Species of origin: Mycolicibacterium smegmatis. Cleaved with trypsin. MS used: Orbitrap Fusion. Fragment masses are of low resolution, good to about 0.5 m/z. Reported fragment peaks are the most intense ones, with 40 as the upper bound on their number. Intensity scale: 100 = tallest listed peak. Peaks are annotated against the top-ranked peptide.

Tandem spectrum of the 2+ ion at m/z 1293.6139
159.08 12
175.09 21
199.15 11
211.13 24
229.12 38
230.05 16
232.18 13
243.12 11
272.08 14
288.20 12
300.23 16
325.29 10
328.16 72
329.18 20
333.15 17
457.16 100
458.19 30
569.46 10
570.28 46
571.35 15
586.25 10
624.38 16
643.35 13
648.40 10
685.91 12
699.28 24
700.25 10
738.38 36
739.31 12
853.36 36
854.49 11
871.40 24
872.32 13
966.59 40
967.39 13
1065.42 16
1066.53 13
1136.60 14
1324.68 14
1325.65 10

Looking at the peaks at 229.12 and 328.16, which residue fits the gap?
For a gap of 99.04, the match is valine (V), with residue mass 99.07.

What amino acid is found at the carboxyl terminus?
It is arginine (R).

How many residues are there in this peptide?
The peptide is 24 residues long.

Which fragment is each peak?
175.09 (y1), 211.13 (b2-H2O), 229.12 (b2), 300.23 (a3), 328.16 (b3), 333.15 (y3), 457.16 (b4), 458.19 (b4 M+1), 570.28 (b5), 571.35 (b5 M+1), 624.38 (y6), 699.28 (b6), 700.25 (b6 M+1), 738.38 (y7), 739.31 (y7 M+1), 853.36 (y8), 854.49 (y8 M+1), 871.40 (b8), 872.32 (b8 M+1), 966.59 (y9), 967.39 (y9 M+1), 1065.42 (y10), 1066.53 (y10 M+1), 1136.60 (y11), 1324.68 (y13), 1325.65 (y13 M+1)

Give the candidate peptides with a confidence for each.
[Acetyl]-SVVELEDGVYESTAVIDNGSFGTR
Confidence in the match: 99%

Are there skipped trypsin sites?
No, none.

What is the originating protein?
Polyribonucleotide nucleotidyltransferase (pnp, A0QVQ5), residues 2 to 25.